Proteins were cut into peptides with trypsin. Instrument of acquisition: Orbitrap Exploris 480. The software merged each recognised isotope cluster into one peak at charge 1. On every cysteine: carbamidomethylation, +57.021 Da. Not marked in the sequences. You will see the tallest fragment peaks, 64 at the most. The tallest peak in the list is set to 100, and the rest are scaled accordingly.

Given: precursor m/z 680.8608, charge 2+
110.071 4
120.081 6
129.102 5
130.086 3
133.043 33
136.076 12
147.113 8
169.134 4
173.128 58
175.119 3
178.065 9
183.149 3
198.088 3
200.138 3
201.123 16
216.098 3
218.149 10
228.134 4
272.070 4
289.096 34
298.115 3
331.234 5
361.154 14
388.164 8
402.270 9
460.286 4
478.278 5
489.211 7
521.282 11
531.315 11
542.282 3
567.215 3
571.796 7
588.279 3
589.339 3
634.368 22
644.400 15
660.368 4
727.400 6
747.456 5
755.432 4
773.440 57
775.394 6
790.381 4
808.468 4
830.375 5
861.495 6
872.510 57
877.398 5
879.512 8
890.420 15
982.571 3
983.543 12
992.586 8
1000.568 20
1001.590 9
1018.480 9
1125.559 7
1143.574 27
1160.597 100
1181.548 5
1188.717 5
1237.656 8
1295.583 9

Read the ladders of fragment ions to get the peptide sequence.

The precursor m/z of 680.8608 at charge 2+ translates to a neutral mass of 1359.707 Da.

y ladder (C-terminus first), start = water + proton (19.018):
y1 147.113: +128.095 = K
y2 218.149: +71.036 = A
y3 331.234: +113.085 = L/I
y4 402.270: +71.036 = A
y5 531.315: +129.045 = E
y6 644.400: +113.085 = L/I
y7 773.440: +129.040 = E
y8 872.510: +99.070 = V
y9 1000.568: +128.058 = Q
y10 1160.597: +160.029 = C(+57.02)
The whole peptide (MH+) lies 200.12 above the last y ion, matching a gap (could be L/I + S, or T + V, in either order)

b series, reading in from the N-terminus, initial value a proton (1.007):
b2 201.123: +200.116 = a gap (could be L/I + S, or T + V, in either order)
b3 361.154: +160.031 = C(+57.02)
b4 489.211: +128.057 = Q
b5 588.279: +99.068 = V
b(n) 1143.574: +555.295 = a stretch that the mass alone does not identify
(MH+ - H2O) less the final b ion: 199.13 = a gap (could be A + K, in either order)

So far the sequence reads [gap 200.116]CQVELEALAK, with masses in place of the unread parts. Any L could be I.

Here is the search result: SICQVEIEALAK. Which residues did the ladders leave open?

- SI: calculated 200.116, observed 200.116
Total: 1359.707 Da calculated, 1359.707 Da from the precursor.

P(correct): 99%
Peak assignments: 147.113 (y_1); 218.149 (y_2); 331.234 (y_3); 402.270 (y_4); 531.315 (y_5); 644.400 (y_6); 773.440 (y_7); 872.510 (y_8); 1000.568 (y_9); 1160.597 (y_10); 201.123 (b_2); 361.154 (b_3); 489.211 (b_4); 588.279 (b_5); 1143.574 (b_10); 129.102 (y_1-H2O); 130.086 (y_1-NH3); 200.138 (y_2-H2O); 755.432 (y_7-H2O); 983.543 (y_9-NH3); 571.796 (y_10-H2O++); 1125.559 (b_10-H2O); 173.128 (a_2); 228.134 (int(QV)); 289.096 (int(CQ)); 388.164 (int(CQV)); 133.043 (C(cam) immonium)